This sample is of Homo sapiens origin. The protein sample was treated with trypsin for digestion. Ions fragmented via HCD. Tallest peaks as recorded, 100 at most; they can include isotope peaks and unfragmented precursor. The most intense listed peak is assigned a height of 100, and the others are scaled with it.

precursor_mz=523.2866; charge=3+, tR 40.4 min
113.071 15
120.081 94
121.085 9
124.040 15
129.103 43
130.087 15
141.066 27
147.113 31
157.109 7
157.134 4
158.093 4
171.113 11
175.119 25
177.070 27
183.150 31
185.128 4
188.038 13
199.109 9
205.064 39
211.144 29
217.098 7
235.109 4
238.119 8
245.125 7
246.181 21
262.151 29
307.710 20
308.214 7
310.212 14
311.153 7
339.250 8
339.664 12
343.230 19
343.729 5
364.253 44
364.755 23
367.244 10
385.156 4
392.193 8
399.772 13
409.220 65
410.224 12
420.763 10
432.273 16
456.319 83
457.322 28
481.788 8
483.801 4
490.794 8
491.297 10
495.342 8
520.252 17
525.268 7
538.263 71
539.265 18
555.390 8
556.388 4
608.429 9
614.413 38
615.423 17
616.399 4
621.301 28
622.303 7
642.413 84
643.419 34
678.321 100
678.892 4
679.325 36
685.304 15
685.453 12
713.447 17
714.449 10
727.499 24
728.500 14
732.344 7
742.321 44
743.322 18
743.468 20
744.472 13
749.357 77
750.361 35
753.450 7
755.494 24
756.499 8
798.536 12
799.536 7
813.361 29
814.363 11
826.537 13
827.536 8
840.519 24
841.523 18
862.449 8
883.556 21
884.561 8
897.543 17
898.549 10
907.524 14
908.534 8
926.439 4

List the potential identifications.
FKRPIIAGM(+15.99)EFSR
Chance of being right: 0.99
Alternative assignments: none found

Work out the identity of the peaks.
imm F = 120.081, imm F iso1 = 121.085, y1-H2O = 157.109, y1-NH3 = 158.093, y1 = 175.119, y2-NH3 = 245.125, y2 = 262.151, int. RPI = 367.244, y3-NH3 = 392.193, y3 = 409.220, y3 iso1 = 410.224, b3 = 432.273, int. KRPI = 495.342, y4-H2O = 520.252, y4 = 538.263, y4 iso1 = 539.265, a5 = 614.413, y5-CH4SO = 621.301, y5-CH4SO iso1 = 622.303, b5 = 642.413, b5 iso1 = 643.419, y6-CH4SO = 678.321, y6-CH4SO iso1 = 679.325, y5 = 685.304, a6 = 727.499, a6 iso1 = 728.500, y6 = 742.321, y6 iso1 = 743.322, y7-CH4SO = 749.357, y7-CH4SO iso1 = 750.361, b6 = 755.494, b6 iso1 = 756.499, a7 = 798.536, a7 iso1 = 799.536, y7 = 813.361, y7 iso1 = 814.363, b7 = 826.537, b7 iso1 = 827.536, y8-CH4SO = 862.449, b8 = 883.556, b8 iso1 = 884.561, y8 = 926.439